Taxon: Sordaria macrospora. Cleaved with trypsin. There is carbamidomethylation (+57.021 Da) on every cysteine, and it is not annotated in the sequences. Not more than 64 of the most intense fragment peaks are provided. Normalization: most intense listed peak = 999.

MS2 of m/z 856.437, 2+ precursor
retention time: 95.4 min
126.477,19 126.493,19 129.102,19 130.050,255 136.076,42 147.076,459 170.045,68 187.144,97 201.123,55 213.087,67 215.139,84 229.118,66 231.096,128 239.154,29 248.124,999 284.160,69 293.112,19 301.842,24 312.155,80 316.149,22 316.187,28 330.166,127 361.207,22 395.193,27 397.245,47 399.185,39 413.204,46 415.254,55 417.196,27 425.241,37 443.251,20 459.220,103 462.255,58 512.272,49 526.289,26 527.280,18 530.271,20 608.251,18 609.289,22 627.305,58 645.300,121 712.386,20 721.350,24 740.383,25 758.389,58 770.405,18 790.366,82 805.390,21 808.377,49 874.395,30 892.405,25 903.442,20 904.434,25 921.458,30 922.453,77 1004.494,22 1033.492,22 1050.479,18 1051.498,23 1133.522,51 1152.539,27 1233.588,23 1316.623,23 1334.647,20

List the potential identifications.
LDTLSDLYETVTITQ
Probability: 99%

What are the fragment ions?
{"y_1-NH3": 130.050, "imm. Y": 136.076, "y_1": 147.076, "int. TL-CO": 187.144, "a_2": 201.123, "int. TL": 215.139, "b_2": 229.118, "y_2-NH3": 231.096, "y_2": 248.124, "int. YE": 293.112, "b_3-H2O": 312.155, "int. LSD": 316.149, "int. TIT": 316.187, "b_3": 330.166, "y_3": 361.207, "a_4": 415.254, "int. DTLS": 417.196, "b_4-H2O": 425.241, "b_4": 443.251, "y_4": 462.255, "b_5-H2O": 512.272, "b_7-H2O": 740.383, "b_7": 758.389, "b_8-H2O": 903.442, "b_8": 921.458}

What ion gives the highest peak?
The ion y_2 gives the peak at m/z 248.124; it corresponds to the last 2 residues (TQ), charge 1+.

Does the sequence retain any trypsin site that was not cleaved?
No, none.

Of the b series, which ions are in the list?
b2, b3, b4, b7 and b8.

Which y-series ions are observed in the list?
y1, y2, y3 and y4.